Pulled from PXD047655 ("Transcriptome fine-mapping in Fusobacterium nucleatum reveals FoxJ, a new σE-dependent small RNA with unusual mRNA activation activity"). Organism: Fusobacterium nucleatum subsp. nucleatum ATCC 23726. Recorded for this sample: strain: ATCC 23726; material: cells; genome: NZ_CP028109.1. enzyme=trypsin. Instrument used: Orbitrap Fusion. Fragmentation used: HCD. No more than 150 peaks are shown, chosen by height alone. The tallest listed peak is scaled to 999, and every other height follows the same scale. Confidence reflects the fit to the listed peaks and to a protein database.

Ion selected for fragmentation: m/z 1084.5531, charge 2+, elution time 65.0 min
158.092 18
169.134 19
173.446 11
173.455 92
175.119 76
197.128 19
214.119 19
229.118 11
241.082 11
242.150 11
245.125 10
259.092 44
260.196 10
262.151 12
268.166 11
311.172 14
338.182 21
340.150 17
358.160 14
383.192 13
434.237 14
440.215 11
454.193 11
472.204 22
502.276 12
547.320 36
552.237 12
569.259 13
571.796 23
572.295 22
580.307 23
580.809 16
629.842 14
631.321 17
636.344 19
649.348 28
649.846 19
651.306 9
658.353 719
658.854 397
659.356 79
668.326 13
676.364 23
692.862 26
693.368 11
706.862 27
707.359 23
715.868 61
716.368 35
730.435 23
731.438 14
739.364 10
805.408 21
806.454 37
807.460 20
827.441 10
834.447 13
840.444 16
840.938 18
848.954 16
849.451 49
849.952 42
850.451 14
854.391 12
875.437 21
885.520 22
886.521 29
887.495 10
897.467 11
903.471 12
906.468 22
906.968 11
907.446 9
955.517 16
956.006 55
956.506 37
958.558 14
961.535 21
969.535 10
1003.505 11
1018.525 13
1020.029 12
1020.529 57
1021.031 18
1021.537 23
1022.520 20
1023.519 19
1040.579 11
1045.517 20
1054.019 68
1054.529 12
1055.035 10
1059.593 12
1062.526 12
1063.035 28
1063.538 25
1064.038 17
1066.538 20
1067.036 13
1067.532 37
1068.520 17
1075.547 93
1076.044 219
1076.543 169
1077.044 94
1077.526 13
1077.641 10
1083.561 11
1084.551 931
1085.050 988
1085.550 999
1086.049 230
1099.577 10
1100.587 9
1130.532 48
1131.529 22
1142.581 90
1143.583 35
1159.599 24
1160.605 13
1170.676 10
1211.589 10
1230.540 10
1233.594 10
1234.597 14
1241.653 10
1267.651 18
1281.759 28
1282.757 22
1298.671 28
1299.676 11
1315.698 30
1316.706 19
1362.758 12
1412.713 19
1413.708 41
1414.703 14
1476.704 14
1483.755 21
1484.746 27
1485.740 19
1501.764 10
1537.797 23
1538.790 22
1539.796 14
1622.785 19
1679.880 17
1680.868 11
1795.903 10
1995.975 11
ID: EEVNPVANGVPTREEIATSR
Match confidence: 99%
Molecular formula: C90H150N28O34 | Matched intensity: 77% | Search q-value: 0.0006 | Measured neutral mass: 2167.092 Da
Explained peaks:
mz,ion
158.092,y1-NH3
169.134,int. PV-CO
175.119,y1
197.128,int. PV
214.119,int. VN
229.118,int. EV
241.082,b2-H2O
245.125,y2-NH3
259.092,b2
262.151,y2
268.166,int. PVA
311.172,int. VNP
340.150,b3-H2O
358.160,b3
434.237,y4
440.215,int. EVNP
454.193,b4-H2O
472.204,b4
547.320,y5
569.259,b5
571.796,y10-NH3++
572.295,y10-NH3++ 13C
580.307,y10++
580.809,y10++ 13C
629.842,y11++
649.348,y12-H2O++
649.846,y12-H2O++ 13C
651.306,b6-NH3
658.353,y12++
658.854,y12++ 13C
659.356,y12++ 13C2
668.326,b6
676.364,y6
706.862,y13-NH3++
707.359,y13-NH3++ 13C
739.364,b7
805.408,y7
840.444,y16-NH3++
840.938,y16-NH3++ 13C
848.954,y16++
897.467,y17-NH3++
955.517,y18++
1020.029,y19++
1075.547,prec-H2O++
1076.044,prec-NH3++
1076.543,prec-NH3++ 13C
1077.044,prec-NH3++ 13C2
1084.551,prec++
1085.050,prec++ 13C
1085.550,prec++ 13C2
1086.049,prec++ 13C3
1142.581,y10-NH3
1143.583,y10-NH3 13C
1159.599,y10
1160.605,y10 13C
1241.653,y11-NH3
1298.671,y12-NH3
1299.676,y12-NH3 13C
1315.698,y12
1316.706,y12 13C
1412.713,y13-NH3
1483.755,y14-NH3
1484.746,y14-NH3 13C
1485.740,y14-NH3 13C2
1679.880,y16-NH3